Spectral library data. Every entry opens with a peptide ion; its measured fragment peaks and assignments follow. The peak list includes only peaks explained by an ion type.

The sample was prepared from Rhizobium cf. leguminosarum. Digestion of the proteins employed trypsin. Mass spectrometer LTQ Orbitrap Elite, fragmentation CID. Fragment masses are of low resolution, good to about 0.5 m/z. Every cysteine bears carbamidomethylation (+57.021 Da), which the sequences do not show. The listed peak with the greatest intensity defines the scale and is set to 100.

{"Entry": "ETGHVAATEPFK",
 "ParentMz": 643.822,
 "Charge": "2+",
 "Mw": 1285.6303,
 "mz_array": [391.16, 392.13, 407.09, 407.98, 500.15, 506.18, 507.25, 524.18, 525.12, 528.75, 577.21, 579.45, 595.20, 621.27, 634.83, 692.34, 693.31, 763.36, 764.36, 862.51, 863.50, 878.37, 879.28, 896.37],
 "intensity_array": [7, 1, 5, 1, 4, 6, 1, 7, 1, 6, 3, 4, 3, 4, 100, 6, 2, 21, 8, 8, 5, 5, 2, 3],
 "assignment": ["y3", "y3 iso1", "b4-18", "b4-18 iso1", "y9^2", "b5-18", "b5-18 iso1", "b5", "b5 iso1", "y10^2", "b6-18", "y11^2", "b6", "y5", "p-18^2", "y6", "y6 iso1", "y7", "y7 iso1", "y8", "y8 iso1", "b9-18", "b9-18 iso1", "b9"]}
How sure: very high

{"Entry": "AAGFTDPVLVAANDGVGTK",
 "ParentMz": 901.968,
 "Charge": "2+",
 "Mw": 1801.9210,
 "mz_array": [461.09, 545.08, 563.16, 564.11, 576.21, 690.28, 691.18, 741.25, 759.23, 760.20, 761.20, 762.31, 814.28, 830.93, 832.33, 833.35, 854.29, 872.36, 873.40, 931.38, 932.44, 953.39, 954.38, 971.39, 972.37, 1042.41, 1044.48, 1045.40, 1113.53, 1143.60, 1240.55, 1241.62, 1342.55, 1355.62, 1356.57, 1456.70, 1457.66, 1498.72],
 "intensity_array": [7, 12, 17, 7, 5, 16, 8, 5, 17, 7, 34, 11, 5, 6, 85, 38, 7, 35, 12, 58, 23, 10, 6, 62, 27, 16, 30, 16, 7, 5, 100, 61, 5, 19, 20, 14, 9, 8],
 "assignment": ["y5", "b6-18", "b6", "b6 iso1", "y6", "y7", "y7 iso1", "b8-18", "b8", "b8 iso1", "y8", "y8 iso1", "y9-18", "y17^2", "y9", "y9 iso1", "b9-18", "b9", "b9 iso1", "y10", "y10 iso1", "b10-18", "b10-18 iso1", "b10", "b10 iso1", "b11", "y11", "y11 iso1", "b12", "y12", "y13", "y13 iso1", "b14", "y14", "y14 iso1", "y15", "y15 iso1", "b16"]}
How sure: very high